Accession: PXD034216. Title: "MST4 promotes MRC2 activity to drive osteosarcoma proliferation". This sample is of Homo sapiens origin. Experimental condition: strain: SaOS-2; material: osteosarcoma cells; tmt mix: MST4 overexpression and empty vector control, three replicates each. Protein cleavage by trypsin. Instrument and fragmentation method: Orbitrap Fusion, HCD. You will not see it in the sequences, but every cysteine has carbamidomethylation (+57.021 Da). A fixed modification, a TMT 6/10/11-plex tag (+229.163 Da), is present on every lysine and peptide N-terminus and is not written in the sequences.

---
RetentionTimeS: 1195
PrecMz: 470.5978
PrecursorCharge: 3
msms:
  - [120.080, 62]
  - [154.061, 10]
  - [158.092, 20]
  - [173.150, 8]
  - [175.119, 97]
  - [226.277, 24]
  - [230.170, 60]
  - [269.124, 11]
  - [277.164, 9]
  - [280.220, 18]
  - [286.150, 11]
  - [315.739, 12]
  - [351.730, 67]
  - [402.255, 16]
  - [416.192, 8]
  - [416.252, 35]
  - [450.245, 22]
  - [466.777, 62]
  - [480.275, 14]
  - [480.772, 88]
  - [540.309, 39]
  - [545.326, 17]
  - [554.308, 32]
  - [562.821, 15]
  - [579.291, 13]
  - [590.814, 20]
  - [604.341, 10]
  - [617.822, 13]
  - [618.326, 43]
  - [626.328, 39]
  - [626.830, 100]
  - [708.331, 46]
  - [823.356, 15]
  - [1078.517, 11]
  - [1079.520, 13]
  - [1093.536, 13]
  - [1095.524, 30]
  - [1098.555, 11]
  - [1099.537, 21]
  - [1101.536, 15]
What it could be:
1. KDEEFQR - secure
Theoretical neutral mass: 1408.7716 Da | Error: -0.0 ppm | Matched intensity: 49% | Bonds covered: 6 of 6 | Protein: Putative divalent cation/proton antiporter TMEM165 (TMEM165, Q9HC07) | Residues: 200-206 | Protein's organism: Homo sapiens | Stretches of unproven order: none
Peak assignments: y_1 175.12, b_4(2+) 480.77, b_2(2+) 351.73, immonium F 120.08, cleaved tag 230.17, y_5 708.33, b_3(2+) 416.25, b_5(2+) 554.31, y_3 450.25, y_1-NH3 158.09, y_6 823.36, y_4 579.29, y_2-NH3 286.15